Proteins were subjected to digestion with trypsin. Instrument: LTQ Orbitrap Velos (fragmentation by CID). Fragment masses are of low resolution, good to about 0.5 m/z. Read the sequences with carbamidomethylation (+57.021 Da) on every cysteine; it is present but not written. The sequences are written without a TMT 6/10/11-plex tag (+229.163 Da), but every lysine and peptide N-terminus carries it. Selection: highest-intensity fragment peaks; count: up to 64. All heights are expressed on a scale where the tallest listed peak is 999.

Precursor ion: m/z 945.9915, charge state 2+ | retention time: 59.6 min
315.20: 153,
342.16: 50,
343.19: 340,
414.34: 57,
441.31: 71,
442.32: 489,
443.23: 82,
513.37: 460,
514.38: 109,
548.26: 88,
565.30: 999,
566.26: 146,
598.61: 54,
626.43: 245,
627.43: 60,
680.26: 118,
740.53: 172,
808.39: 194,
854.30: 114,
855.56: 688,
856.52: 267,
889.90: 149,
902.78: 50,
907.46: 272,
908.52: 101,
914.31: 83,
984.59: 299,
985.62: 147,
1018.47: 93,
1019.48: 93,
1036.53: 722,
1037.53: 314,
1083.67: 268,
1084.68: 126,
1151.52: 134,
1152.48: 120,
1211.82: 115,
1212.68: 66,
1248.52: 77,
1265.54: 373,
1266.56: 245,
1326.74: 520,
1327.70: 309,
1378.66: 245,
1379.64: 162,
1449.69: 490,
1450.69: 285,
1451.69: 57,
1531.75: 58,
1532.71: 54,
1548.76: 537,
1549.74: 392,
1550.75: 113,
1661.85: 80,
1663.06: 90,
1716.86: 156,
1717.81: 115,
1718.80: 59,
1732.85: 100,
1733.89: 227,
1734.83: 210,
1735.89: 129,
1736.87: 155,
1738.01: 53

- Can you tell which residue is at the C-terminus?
  R, that is, arginine.

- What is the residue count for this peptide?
  The peptide has 14 residues.

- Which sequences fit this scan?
  - IVALNDEVQDFNER, 99%

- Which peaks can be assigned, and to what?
  315.20 = a1 | 343.19 = b1 | 414.34 = a2 | 442.32 = b2 | 443.23 = b2+i | 513.37 = b3 | 514.38 = b3+i | 548.26 = y4-17 | 565.30 = y4 | 566.26 = y4+i | 598.61 = a4 | 626.43 = b4 | 627.43 = b4+i | 680.26 = y5 | 740.53 = b5 | 808.39 = y6 | 855.56 = b6 | 856.52 = b6+i | 907.46 = y7 | 908.52 = y7+i | 984.59 = b7 | 985.62 = b7+i | 1018.47 = y8-18 | 1019.48 = y8-17 | 1036.53 = y8 | 1037.53 = y8+i | 1083.67 = b8 | 1084.68 = b8+i | 1151.52 = y9 | 1152.48 = y9+i | 1211.82 = b9 | 1212.68 = b9+i | 1248.52 = y10-17 | 1265.54 = y10 | 1266.56 = y10+i | 1326.74 = b10 | 1327.70 = b10+i | 1378.66 = y11 | 1379.64 = y11+i | 1449.69 = y12 | 1450.69 = y12+i | 1531.75 = y13-17 | 1532.71 = y13-17+i | 1548.76 = y13 | 1549.74 = y13+i | 1716.86 = b13 | 1717.81 = b13+i

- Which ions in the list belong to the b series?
  b1, b2, b3, b4, b5, b6, b7, b8, b9, b10 and b13.

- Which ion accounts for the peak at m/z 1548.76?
  Ion y13 is the peak at m/z 1548.76: the last 13 residues (VALNDEVQDFNER), charge 1+.

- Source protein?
  Uncharacterized protein (PCAL00307_LOCUS15769, A0A7S4EAK5), residues 56 to 69; it is shared, with other genes numbering 2.

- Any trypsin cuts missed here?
  Missed sites: 0.